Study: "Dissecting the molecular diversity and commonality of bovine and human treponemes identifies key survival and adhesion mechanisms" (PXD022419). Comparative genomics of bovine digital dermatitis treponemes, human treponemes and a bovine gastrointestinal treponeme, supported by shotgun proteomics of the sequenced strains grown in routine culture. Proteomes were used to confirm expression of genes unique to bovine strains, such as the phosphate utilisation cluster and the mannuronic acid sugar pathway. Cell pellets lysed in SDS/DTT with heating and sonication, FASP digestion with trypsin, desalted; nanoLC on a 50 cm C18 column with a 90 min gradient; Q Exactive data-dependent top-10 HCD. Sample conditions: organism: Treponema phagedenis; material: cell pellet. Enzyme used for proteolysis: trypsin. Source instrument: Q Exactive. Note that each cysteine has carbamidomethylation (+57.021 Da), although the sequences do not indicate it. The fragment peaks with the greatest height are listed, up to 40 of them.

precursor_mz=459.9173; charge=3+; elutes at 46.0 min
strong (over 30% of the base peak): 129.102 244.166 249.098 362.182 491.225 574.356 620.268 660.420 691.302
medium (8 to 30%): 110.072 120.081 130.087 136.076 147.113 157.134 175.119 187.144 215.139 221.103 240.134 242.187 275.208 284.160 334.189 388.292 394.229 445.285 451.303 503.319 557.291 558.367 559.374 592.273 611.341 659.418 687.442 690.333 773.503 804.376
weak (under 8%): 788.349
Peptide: [Gln->pyro-Glu]-QHIEEAIADLKK - very high, 99%
Precursor error: +0.1 ppm | Bond coverage: 10 of 11 | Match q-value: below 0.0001 | Protein match: Chaperone protein DnaK (dnaK, A0A0B7GVT9) | Location: 557-568 | Observed mass: 1376.730 Da | Order not shown by the fragments: Q1-H2
Peak assignments:
* 147.11 = y1
* 275.21 = y2
* 388.29 = y3
* 503.32 = y4
* 574.36 = y5
* 687.44 = y6
* 249.10 = b2
* 362.18 = b3
* 491.23 = b4
* 620.27 = b5
* 691.30 = b6
* 129.10 = y1-H2O
* 130.09 = y1-NH3
* 221.10 = a2
* 334.19 = a3
* 592.27 = a5
* 242.19 = int LK
* 110.07 = imm H